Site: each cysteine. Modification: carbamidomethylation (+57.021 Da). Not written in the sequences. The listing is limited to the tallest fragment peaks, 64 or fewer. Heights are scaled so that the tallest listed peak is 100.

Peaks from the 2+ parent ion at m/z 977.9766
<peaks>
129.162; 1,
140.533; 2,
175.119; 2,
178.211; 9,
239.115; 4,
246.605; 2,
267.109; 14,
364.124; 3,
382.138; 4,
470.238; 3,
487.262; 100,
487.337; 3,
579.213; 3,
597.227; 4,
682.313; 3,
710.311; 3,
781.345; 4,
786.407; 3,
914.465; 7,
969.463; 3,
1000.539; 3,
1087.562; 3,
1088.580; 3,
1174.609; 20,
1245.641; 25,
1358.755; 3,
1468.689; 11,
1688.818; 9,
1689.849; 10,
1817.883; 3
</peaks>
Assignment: HEDTNLASSTLIADPSQR [very high, 99%]
Formula: C80H131N25O32; Precursor error: -0.3 ppm; Intensity explained: 82%
Ions assigned:
<peaks>
129.162; 1 (unassigned),
140.533; 2 (unassigned),
175.119; 2 (y1),
178.211; 9 (unassigned),
239.115; 4 (a2),
246.605; 2 (unassigned),
267.109; 14 (b2),
364.124; 3 (b3-H2O),
382.138; 4 (b3),
470.238; 3 (y4-NH3),
487.262; 100 (y4),
487.337; 3 (unassigned),
579.213; 3 (b5-H2O),
597.227; 4 (b5),
682.313; 3 (a6),
710.311; 3 (b6),
781.345; 4 (b7),
786.407; 3 (y7),
914.465; 7 (unassigned),
969.463; 3 (prec-NH3++),
1000.539; 3 (y9),
1087.562; 3 (y10),
1088.580; 3 (unassigned),
1174.609; 20 (y11),
1245.641; 25 (y12),
1358.755; 3 (unassigned),
1468.689; 11 (b14),
1688.818; 9 (unassigned),
1689.849; 10 (unassigned),
1817.883; 3 (y17)
</peaks>

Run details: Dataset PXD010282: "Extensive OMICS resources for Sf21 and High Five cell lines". The study covers Spodoptera frugiperda and Trichoplusia ni. Conditions of this sample: strain: High Five; material: cells; extract: tryptic peptides, high pH reversed-phase prefractionated; method: MaxQuant Andromeda peak list, HCD FTMS. Proteins were digested with trypsin. The software merged each recognised isotope cluster into one peak at charge 1.